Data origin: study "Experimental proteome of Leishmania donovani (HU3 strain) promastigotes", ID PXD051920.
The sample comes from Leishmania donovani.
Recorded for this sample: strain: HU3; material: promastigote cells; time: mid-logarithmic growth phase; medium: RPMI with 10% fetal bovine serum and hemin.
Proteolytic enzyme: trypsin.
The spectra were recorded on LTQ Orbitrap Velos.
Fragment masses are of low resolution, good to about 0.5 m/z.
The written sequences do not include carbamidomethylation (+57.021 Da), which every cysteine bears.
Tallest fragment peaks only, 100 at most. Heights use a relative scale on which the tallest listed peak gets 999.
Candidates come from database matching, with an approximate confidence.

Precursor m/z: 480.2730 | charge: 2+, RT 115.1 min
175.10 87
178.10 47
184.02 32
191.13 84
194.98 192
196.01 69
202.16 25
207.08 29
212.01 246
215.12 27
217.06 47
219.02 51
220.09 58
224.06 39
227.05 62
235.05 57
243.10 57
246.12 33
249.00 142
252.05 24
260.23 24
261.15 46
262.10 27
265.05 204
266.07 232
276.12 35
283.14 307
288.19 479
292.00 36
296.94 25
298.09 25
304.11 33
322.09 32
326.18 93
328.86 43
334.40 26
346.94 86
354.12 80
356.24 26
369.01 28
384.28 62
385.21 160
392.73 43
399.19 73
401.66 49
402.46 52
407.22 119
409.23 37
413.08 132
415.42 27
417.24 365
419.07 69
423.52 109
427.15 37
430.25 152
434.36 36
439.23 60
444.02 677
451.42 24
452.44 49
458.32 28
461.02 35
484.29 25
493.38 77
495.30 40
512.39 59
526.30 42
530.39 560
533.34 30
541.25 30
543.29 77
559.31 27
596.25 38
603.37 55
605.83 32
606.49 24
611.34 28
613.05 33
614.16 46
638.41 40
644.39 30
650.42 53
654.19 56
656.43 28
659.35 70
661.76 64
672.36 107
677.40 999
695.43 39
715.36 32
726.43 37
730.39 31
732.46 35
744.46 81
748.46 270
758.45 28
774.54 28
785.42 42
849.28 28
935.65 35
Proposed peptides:
  NPAFLELR [0.99]
Molecular formula: C44H70N12O12
Mass error: +8.2 ppm
Share of listed intensity explained: 51%
Neutral mass: 958.531 Da
Matched peaks:
- 175.10: y1
- 288.19: y2
- 417.24: y3
- 530.39: y4
- 677.40: y5
- 748.46: y6
- 423.52: y7^2
- 212.01: b2
- 283.14: b3
- 430.25: b4
- 543.29: b5
- 672.36: b6
- 785.42: b7
- 399.19: y3-H2O
- 659.35: y5-H2O
- 730.39: y6-H2O
- 194.98: b2-NH3
- 265.05: b3-H2O
- 266.07: b3-NH3
- 526.30: b5-NH3